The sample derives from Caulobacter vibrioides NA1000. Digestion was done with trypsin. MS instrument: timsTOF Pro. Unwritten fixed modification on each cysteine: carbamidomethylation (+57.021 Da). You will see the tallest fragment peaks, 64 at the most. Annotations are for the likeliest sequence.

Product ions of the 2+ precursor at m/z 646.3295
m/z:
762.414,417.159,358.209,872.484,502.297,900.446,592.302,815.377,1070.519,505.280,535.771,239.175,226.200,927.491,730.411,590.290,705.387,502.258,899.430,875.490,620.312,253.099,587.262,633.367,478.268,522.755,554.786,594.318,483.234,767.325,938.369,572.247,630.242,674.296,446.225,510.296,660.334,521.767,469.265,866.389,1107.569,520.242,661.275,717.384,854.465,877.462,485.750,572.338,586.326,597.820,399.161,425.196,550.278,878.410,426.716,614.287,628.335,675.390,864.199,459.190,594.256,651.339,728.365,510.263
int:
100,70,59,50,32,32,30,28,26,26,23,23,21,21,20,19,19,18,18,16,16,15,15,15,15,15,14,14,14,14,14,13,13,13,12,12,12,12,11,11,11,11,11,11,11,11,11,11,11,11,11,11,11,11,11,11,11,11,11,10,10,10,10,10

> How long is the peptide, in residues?
Residues: 13.

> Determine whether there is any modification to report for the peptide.
None.

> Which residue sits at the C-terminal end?
K = lysine.

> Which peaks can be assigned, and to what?
358.209 -> y4, 505.280 -> y5, 592.302 -> y6, 705.387 -> y7, 762.414 -> y8, 875.490 -> y9, 417.159 -> b4, 587.262 -> b6, 1070.519 -> b11-H2O

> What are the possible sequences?
#1 SVDDIGISFPGGK (99%)

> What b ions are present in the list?
b4 and b6.

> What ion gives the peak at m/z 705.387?
The signal at m/z 705.387 is annotated y7: the last 7 residues (ISFPGGK), charge 1+.

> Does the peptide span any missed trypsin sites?
No missed cleavages.